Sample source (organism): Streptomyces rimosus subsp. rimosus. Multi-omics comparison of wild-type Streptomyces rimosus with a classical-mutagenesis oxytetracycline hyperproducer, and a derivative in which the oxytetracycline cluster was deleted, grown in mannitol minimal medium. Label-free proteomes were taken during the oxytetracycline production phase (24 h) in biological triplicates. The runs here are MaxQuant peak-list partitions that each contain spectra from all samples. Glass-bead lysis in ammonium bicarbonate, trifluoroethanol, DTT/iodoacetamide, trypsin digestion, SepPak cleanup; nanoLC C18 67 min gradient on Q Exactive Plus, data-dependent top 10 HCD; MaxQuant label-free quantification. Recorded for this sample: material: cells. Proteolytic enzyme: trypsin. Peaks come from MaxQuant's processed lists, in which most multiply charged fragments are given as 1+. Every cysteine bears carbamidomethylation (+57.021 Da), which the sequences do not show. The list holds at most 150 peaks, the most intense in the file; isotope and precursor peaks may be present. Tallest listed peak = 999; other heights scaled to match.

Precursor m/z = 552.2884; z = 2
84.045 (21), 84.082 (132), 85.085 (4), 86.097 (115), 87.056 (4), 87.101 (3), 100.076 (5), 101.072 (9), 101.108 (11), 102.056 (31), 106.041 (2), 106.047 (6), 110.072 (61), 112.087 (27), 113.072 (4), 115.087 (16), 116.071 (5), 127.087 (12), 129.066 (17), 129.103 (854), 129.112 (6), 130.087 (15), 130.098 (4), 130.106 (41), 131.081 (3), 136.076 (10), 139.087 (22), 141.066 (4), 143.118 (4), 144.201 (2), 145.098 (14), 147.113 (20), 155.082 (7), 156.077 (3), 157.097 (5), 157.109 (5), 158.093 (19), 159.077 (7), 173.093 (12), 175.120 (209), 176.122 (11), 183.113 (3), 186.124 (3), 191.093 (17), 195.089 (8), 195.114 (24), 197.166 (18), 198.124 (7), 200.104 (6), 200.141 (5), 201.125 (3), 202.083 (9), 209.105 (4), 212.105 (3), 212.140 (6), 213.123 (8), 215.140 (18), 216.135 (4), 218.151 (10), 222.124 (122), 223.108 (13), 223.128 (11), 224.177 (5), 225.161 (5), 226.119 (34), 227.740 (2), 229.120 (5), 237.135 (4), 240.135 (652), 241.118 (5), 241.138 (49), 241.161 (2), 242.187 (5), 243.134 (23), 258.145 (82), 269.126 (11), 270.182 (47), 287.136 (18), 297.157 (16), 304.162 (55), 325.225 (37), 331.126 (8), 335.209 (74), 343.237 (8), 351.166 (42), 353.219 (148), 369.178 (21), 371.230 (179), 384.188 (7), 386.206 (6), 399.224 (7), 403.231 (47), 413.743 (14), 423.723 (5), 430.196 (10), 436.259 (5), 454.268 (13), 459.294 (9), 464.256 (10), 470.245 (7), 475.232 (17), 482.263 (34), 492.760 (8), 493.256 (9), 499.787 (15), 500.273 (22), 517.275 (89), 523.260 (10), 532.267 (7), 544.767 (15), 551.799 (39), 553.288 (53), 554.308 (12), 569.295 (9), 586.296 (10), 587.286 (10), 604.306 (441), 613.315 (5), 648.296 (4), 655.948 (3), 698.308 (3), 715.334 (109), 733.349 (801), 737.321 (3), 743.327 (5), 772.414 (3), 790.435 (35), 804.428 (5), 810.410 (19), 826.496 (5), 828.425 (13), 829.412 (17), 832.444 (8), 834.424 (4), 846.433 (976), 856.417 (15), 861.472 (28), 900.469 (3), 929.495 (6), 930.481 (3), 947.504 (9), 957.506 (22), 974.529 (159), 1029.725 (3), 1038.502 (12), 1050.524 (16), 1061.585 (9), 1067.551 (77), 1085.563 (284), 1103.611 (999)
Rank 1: EKIESNVER
Match confidence: confident
Molecular formula: C45H78N14O18 | Precursor error: +0.4 ppm | Matched intensity: 57% | Cleavages seen: 8 of 8 | Source protein: Thiamine pyrophosphate-containing protein YdaP (ydaP, A0ABY3YWH3) | Protein positions: 342-350 | Taxon: Streptomyces rimosus
Identified fragments: y7 at 846.433 | y6 at 733.349 | b2-H2O at 240.135 | y5 at 604.306 | y1 at 175.120 | b3 at 371.230 | y8 at 974.529 | b3-H2O at 353.219 | imm(K-NH3) at 84.082 | imm(L/I) at 86.097 | y6-H2O at 715.334 | y4 at 517.275 | b2 at 258.145 | y2 at 304.162 | b2-H2O 13C at 241.138 | y3 at 403.231 | b4-H2O at 482.263 | a1 at 102.056 | imm(R-NH3) at 112.087 | internal-IE at 243.134 | b4 at 500.273 | y8-NH3 at 957.506 | imm(E-H2O) at 84.045 | y1-NH3 at 158.093 | internal-IE-CO at 215.140 | y2-NH3 at 287.136 | y7-NH3 at 829.412 | y7-H2O at 828.425 | imm(K) at 101.108 | y1 13C at 176.122 | y5-H2O at 586.296 | y5-NH3 at 587.286 | internal-ESNV at 430.196 | internal-SN at 202.083 | b5-H2O at 569.295 | internal-ESN at 331.126 | a3 at 343.237 | y3-NH3 at 386.206 | y1-H2O at 157.109 | y7++ at 423.723 | internal-KI at 242.187 | internal-VE at 229.120 | b2-NH3 at 241.118 | imm(K-NH3) 13C at 85.085 | imm(N) at 87.056 | internal-VE-CO at 201.125 | imm(L/I) 13C at 87.101